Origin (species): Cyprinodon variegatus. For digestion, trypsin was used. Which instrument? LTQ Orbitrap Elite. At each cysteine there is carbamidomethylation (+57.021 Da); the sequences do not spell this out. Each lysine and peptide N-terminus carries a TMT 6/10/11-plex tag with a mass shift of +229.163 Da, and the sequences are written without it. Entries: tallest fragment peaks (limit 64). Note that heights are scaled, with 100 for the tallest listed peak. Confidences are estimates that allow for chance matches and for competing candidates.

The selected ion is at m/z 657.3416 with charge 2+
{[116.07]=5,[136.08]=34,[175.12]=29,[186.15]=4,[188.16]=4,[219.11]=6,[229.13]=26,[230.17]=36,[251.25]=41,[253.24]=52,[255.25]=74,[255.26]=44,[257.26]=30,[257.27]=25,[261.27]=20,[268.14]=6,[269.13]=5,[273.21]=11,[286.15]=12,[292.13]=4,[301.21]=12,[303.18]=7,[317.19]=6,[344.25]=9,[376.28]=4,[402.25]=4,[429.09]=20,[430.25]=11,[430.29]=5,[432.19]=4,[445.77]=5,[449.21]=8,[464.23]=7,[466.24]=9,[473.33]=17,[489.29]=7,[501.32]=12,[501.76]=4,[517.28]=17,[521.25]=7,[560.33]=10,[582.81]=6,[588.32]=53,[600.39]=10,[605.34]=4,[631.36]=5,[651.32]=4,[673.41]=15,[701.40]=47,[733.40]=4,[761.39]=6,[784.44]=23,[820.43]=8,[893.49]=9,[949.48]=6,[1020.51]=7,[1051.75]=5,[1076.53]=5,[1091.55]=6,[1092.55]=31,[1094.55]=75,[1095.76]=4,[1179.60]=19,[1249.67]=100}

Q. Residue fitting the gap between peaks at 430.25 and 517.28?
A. The two peaks differ by 87.03; this matches serine (S), residue mass 87.03.

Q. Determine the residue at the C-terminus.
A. R (arginine).

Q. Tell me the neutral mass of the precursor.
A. 1312.669 Da, calculated as (m/z − 1.00728) × 2.

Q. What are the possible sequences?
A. AESALM[Oxidation]YQR
Chance of being right: 99%

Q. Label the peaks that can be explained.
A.
136.08,imm. Y
175.12,y(1)
230.17,whole tag
273.21,a(1)
286.15,y(2)-NH3
301.21,b(1)
303.18,y(2)
402.25,a(2)
430.25,b(2)
449.21,y(3)-NH3
466.24,y(3)
489.29,a(3)
517.28,b(3)
560.33,a(4)
588.32,b(4)
673.41,a(5)
701.40,b(5)
733.40,y(6)-CH4SO
784.44,b(6)-CH4SO
820.43,y(7)-CH4SO
949.48,y(8)-CH4SO

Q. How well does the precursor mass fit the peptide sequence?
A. The calculated m/z equals 657.3397; accordingly, the error equals +2.9 ppm.

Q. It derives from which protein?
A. Glutathione S-transferase rho (A0A3Q2E7J5), residues 139 to 147.

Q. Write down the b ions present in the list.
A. b1, b2, b3, b4 and b5.